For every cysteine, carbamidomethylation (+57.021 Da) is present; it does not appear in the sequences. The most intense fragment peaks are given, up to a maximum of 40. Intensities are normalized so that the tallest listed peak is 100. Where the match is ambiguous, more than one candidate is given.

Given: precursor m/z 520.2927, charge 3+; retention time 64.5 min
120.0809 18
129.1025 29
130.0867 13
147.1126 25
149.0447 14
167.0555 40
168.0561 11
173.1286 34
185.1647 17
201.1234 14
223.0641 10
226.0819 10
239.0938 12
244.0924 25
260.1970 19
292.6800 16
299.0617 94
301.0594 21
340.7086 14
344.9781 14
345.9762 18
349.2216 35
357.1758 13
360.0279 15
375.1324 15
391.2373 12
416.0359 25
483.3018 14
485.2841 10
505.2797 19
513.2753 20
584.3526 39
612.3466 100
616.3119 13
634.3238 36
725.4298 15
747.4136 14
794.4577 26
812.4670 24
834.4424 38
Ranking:
- VLRNELSIENMLK, secure
Elemental formula: C67H119N19O21S
Error: +0.9 ppm
Explained intensity: 61%
Measured neutral mass: 1557.856 Da
Stretches of unproven order: V1-N4
Labelled peaks: 129.1025 (y1-H2O), 130.0867 (y1-NH3), 147.1126 (y1), 173.1286 (LS-CO internal), 185.1647 (a2), 201.1234 (LS internal), 226.0819 (NE-H2O internal), 244.0924 (NE internal), 260.1970 (y2), 357.1758 (NEL internal), 375.1324 (ENM internal), 391.2373 (y3), 483.3018 (b4), 505.2797 (y4), 513.2753 (LRNE internal), 584.3526 (a5), 612.3466 (b5), 616.3119 (y5-H2O), 634.3238 (y5), 725.4298 (b6), 747.4136 (y6), 794.4577 (b7-H2O), 812.4670 (b7), 834.4424 (y7)

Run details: The sample originates from Dreissena polymorpha. The study looks for immune proteins of the zebra mussel Dreissena polymorpha by exposing pooled hemolymph ex vivo for 4 h to the protozoan Cryptosporidium parvum or to RNA poly I:C (a virus mimic), against unexposed controls. Hemocytes and plasma were analysed separately by label-free shotgun proteomics, with five replicates per condition and compartment. Protease used: trypsin. Acquisition instrument: Q Exactive HF.